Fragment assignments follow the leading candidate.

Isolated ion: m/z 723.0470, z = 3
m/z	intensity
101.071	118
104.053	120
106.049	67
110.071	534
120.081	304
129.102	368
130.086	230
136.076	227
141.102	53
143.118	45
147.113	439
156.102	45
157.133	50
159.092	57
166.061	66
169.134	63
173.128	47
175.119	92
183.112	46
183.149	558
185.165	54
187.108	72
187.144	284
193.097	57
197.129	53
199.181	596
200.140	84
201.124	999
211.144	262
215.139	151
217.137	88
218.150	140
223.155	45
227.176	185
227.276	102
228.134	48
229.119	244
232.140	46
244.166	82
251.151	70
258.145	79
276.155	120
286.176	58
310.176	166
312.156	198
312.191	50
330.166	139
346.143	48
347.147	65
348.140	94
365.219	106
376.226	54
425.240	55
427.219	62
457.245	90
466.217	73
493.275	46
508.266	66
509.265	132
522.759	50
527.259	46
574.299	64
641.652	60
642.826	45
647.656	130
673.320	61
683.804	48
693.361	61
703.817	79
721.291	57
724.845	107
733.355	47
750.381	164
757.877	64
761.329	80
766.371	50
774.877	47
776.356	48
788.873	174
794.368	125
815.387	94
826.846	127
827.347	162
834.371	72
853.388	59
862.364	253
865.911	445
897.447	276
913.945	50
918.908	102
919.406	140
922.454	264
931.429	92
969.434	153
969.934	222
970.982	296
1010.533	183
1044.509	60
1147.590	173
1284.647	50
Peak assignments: 101.07 is immonium Q, 110.07 is immonium H, 120.08 is immonium F, 129.10 is y1-H2O+, 130.09 is y1-NH3+, 147.11 is y1+, 183.11 is y3++, 183.15 is internal LP-CO, 187.14 is internal LT-CO, 197.13 is internal LT-H2O, 199.18 is a2+, 200.14 is y2-H2O+, 201.12 is y2-NH3+, 211.14 is internal LP, 215.14 is internal LT, 218.15 is y2+, 223.16 is internal HL-CO, 227.18 is b2+, 251.15 is internal HL, 312.16 is internal LTD-H2O, 312.19 is internal PLT, 330.17 is internal LTD, 365.22 is y3+, 427.22 is internal PLTD, 493.28 is y4+, 574.30 is y10++, 642.83 is y11++, 647.66 is y17+++, 693.36 is y6+, 733.36 is y7-NH3+, 750.38 is y7+, 757.88 is y13++, 815.39 is y14++, 865.91 is y15++, 897.45 is y8+, 913.95 is y16-NH3++, 922.45 is y16++, 970.98 is y17++, 1010.53 is y9+, 1147.59 is y10+, 1284.65 is y11+
Top hit: ILPLTDETHHLFGAEQFAK
Est. probability: 0.99
Not ruled out: none close
Bond coverage: 15 of 18; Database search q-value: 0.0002; Termini: one end was not made by the enzyme

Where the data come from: Cleavage enzyme: trypsin. Fragmentation | HCD.